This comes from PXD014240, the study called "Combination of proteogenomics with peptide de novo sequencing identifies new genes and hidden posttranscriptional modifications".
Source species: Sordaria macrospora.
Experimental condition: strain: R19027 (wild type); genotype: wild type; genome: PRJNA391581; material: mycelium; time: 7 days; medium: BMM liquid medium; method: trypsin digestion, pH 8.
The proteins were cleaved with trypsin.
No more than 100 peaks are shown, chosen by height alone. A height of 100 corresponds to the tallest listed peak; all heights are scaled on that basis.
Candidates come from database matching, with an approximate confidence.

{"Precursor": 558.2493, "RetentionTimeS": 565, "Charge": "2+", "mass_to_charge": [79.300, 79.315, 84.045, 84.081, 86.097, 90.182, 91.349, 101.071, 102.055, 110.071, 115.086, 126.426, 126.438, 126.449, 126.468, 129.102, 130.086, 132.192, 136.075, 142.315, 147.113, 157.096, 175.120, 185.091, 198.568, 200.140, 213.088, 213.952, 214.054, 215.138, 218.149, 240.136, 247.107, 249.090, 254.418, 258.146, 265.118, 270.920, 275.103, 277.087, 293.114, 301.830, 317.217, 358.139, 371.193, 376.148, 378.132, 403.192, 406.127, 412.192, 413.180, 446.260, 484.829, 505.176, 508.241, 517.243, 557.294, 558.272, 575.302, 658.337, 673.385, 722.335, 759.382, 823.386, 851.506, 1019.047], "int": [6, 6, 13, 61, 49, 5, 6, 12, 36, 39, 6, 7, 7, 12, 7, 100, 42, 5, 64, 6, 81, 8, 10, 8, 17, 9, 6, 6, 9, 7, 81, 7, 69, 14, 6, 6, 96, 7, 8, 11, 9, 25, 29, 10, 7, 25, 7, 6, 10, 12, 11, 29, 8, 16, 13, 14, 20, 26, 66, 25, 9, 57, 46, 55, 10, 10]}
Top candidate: EYTM[Oxidation]EEVAK, probability 0.99
Modifications: oxidation on M4 | Molecular formula: C47H74N10O19S | Theoretical neutral mass: 1114.4852 Da | Backbone bonds with an ion: 7 of 8 | From protein: fumarate reductase (NADH) (SMACR_05782, A0A8S8ZKZ3) | Organism: Sordaria macrospora | Precursor neutral mass: 1114.484 Da | Order taken from the database: E1-Y2
Assignments:
129.102: y(1)-H2O
265.118: a(2)
218.149: y(2)
147.113: y(1)
575.302: y(5)
136.075: imm Y
84.081: imm K-NH3
722.335: y(6)
823.386: y(7)
759.382: y(7)-CH4SO
130.086: y(1)-NH3
102.055: a(1)
446.260: y(4)
317.217: y(3)
376.148: b(3)-H2O
658.337: y(6)-CH4SO
249.090: TM[Oxidation] internal
84.045: imm E-H2O
412.192: y(7)++
277.087: M[Oxidation]E internal
406.127: M[Oxidation]EE internal
200.140: y(2)-H2O
293.114: b(2)
275.103: b(2)-H2O
378.132: TM[Oxidation]E internal
403.192: y(7)-H2O++